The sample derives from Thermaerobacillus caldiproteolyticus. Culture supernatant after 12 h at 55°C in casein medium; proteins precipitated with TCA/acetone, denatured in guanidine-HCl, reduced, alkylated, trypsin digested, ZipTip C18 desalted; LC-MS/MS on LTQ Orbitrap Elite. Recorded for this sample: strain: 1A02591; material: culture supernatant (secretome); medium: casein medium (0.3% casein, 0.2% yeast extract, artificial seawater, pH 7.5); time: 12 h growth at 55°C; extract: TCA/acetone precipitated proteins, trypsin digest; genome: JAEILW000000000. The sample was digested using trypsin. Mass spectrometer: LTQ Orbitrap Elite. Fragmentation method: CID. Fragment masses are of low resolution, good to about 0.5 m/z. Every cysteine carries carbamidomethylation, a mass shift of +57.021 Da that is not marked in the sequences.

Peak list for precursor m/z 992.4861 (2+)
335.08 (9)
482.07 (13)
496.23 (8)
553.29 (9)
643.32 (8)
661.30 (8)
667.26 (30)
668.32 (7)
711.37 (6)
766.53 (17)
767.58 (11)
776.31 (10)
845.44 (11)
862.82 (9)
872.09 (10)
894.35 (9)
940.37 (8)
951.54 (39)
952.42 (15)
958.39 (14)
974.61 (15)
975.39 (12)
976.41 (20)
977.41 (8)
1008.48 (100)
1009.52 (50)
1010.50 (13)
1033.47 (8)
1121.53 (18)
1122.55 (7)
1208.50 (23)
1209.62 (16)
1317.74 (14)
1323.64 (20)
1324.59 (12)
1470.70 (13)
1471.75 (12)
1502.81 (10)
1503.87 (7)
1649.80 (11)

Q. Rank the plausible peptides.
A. EIAEAFDSIGGQVNAFTSK [high, 99%]

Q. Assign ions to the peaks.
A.
| m/z | ion |
|---|---|
| 335.08 | y3 |
| 496.23 | b5-18 |
| 553.29 | y5 |
| 643.32 | b6-18 |
| 661.30 | b6 |
| 667.26 | y6 |
| 668.32 | y6 isotope |
| 766.53 | y7 |
| 776.31 | b7 |
| 845.44 | b8-18 |
| 894.35 | y8 |
| 951.54 | y9 |
| 952.42 | y9 isotope |
| 958.39 | b9-18 |
| 976.41 | b9 |
| 977.41 | b9 isotope |
| 1008.48 | y10 |
| 1009.52 | y10 isotope |
| 1033.47 | b10 |
| 1121.53 | y11 |
| 1122.55 | y11 isotope |
| 1208.50 | y12 |
| 1209.62 | y12 isotope |
| 1317.74 | b13 |
| 1323.64 | y13 |
| 1324.59 | y13 isotope |
| 1470.70 | y14 |
| 1471.75 | y14 isotope |
| 1502.81 | b15 |
| 1503.87 | b15 isotope |
| 1649.80 | b16 |